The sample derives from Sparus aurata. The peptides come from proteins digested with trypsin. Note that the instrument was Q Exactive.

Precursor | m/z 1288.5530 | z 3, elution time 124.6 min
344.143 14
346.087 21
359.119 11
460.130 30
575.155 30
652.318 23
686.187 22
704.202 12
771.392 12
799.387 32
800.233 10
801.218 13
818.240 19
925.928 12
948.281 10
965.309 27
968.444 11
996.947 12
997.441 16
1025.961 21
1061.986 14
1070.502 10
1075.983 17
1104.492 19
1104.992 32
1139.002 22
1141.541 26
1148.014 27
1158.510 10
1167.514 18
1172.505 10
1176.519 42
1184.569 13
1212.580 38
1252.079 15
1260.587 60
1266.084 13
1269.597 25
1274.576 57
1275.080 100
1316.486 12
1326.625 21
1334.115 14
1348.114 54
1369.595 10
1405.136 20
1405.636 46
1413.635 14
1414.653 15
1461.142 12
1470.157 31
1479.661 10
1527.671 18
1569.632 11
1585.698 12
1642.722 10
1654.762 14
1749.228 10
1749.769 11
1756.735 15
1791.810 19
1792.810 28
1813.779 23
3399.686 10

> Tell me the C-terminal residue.
Glycine, i.e. G.

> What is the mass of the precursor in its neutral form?
The neutral mass is 3862.637 Da, from (m/z − 1.00728) × 3.

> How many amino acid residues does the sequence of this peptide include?
A total of 40 residues.

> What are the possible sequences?
1. GFGSFRFPSSAAGGSGPSHGSGGTGSGPVFNEDNDDDLYG [99%]

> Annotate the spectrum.
internal DDL 344.143; internal DDD 346.087; internal NED 359.119; internal DNDD 460.130; b6 652.318; a7 771.392; b7 799.387; b21 2+ 968.444; b22 2+ 996.947; b22 2+ iso1 997.441; b10 1070.502; b24 2+ 1075.983; b25 2+ 1104.492; b25 2+ iso1 1104.992; b26-H2O 2+ 1139.002; b11 1141.541; b26 2+ 1148.014; b27-H2O 2+ 1167.514; b27 2+ 1176.519; b12 1212.580; b13 1269.597; b29 2+ 1274.576; b29 2+ iso1 1275.080; y11 1316.486; b14 1326.625; b30 2+ 1348.114; b31 2+ 1405.136; b31 2+ iso1 1405.636; b32-NH3 2+ 1461.142; y14 1569.632; b18 1654.762; b37 2+ 1756.735; b19 1791.810; b19 iso1 1792.810

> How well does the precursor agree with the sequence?
Expected m/z 1288.5529; deviation +0.1 ppm.

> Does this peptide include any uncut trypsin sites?
After R6; 1 in total.